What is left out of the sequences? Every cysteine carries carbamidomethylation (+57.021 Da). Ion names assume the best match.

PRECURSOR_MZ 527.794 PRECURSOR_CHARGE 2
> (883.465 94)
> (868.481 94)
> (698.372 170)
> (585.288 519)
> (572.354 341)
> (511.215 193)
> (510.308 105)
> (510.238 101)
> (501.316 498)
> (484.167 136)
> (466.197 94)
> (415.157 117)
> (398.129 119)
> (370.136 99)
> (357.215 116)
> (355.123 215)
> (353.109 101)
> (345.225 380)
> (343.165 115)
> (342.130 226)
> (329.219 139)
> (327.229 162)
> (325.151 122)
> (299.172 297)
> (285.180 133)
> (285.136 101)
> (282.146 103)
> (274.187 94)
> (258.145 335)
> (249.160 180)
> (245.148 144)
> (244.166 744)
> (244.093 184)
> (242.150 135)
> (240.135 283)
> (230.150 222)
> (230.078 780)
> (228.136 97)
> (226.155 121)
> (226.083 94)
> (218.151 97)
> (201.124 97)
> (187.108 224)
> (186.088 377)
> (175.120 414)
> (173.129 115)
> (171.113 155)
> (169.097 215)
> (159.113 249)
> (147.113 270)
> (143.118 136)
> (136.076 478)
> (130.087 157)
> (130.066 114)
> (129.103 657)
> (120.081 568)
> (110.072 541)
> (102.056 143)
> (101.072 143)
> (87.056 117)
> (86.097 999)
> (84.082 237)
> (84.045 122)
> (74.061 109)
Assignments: {"y1": 147.113, "y2": 244.166, "y5": 585.288, "y6": 698.372, "y8": 868.481, "b2": 187.108, "b3": 258.145, "b4": 357.215, "y1-18": 129.103, "y1-17": 130.087, "y2-18": 226.155, "b2-18": 169.097, "b3-18": 240.135, "a2": 159.113, "a3": 230.150, "a4": 329.219, "int PED": 342.130, "E-18 immonium": 84.045, "K-17 immonium": 84.082, "L/I immonium": 86.097, "E immonium": 102.056}
Best match: VSAVIPEDPK (prob. 99%)
Chemical formula: C47H79N11O16
Theoretical neutral mass: 1053.5706 Da
Share of listed intensity explained: 42%
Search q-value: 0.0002
Protein: non-specific serine/threonine protein kinase (Esi_0268_0028, D7FU86)
Protein's organism: Ectocarpus siliculosus
Neutral mass: 1053.573 Da

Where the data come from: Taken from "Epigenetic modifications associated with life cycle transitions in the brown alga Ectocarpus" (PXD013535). The origin of the sample is Ectocarpus siliculosus. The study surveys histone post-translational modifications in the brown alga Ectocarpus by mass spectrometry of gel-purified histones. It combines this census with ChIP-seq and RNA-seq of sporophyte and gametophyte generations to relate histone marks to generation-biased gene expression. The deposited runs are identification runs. Recorded for this sample: strain: Ec32; material: histones from isolated nuclei; extract: acid-extracted histones, SDS-PAGE gel band, protease digest. Digestion enzyme: trypsin. The instrument was Q Exactive HF-X, and the fragmentation method was HCD.